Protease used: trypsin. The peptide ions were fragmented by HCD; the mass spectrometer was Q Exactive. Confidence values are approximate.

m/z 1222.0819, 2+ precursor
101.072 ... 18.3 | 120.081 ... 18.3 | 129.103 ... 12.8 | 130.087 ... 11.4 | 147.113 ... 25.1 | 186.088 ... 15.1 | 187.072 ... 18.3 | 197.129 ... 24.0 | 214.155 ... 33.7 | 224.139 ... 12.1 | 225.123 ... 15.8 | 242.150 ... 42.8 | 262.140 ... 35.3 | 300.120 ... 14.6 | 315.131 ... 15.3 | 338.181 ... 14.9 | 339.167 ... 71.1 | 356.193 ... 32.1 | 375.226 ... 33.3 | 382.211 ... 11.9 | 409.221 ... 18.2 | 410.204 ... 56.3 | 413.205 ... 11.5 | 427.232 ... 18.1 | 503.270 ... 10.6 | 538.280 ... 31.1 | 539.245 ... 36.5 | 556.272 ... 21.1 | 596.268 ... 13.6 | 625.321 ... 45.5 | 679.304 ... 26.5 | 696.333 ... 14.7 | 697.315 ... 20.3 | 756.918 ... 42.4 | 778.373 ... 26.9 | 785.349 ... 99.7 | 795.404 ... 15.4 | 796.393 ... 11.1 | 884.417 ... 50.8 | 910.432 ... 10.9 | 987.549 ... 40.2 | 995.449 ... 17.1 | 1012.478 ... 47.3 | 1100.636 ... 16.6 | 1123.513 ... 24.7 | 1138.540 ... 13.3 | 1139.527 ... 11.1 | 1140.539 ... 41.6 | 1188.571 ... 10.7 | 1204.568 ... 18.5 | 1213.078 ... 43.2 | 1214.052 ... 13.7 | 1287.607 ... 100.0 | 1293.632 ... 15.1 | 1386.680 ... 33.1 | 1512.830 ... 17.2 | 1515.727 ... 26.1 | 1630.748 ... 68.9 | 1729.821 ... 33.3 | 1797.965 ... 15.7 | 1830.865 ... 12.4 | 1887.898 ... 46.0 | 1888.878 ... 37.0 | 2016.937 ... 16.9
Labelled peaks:
147.11 → y1 +K
262.14 → y2 +D
375.23 → y3 +L
538.28 → y4 +Y
625.32 → y5 +S
785.35 → y6 +C[Carbamidomethyl]
884.42 → y7 +V
1012.48 → y8 +Q
1140.54 → y9 +Q
1287.61 → y10 +F
1386.68 → y11 +V
1515.73 → y12 +E
1630.75 → y13 +D
1729.82 → y14 +V
1830.87 → y15 +T
1887.90 → y16 +G
2016.94 → y17 +E
242.15 → b2 +QL
356.19 → b3 +N
427.23 → b4 +A
556.27 → b5 +E
129.10 → y1-H2O
130.09 → y1-NH3
995.45 → y8-NH3
1123.51 → y9-NH3
224.14 → b2-H2O
225.12 → b2-NH3
338.18 → b3-H2O
339.17 → b3-NH3
409.22 → b4-H2O
410.20 → b4-NH3
539.25 → b5-NH3
596.27 → b6-NH3
696.33 → b7-H2O
697.32 → b7-NH3
795.40 → b8-H2O
796.39 → b8-NH3
910.43 → b9-H2O
1138.54 → b11-H2O
1139.53 → b11-NH3
101.07 → a1
214.16 → a2
1213.08 → precursor-H2O++
186.09 → NA internal
187.07 → EG internal
315.13 → NAE internal
120.08 → imm(F)
Possible sequences:
  QLNAEGTVDEVFQQVC[Carbamidomethyl]SYLDK	confident
Mass error: +4.9 ppm
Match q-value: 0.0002
Protein match: Adenylate kinase isoenzyme 1 (AK1, P05081)
Location: 173-193
Organism: Gallus gallus
Residues whose order the peaks leave open: Q1-L2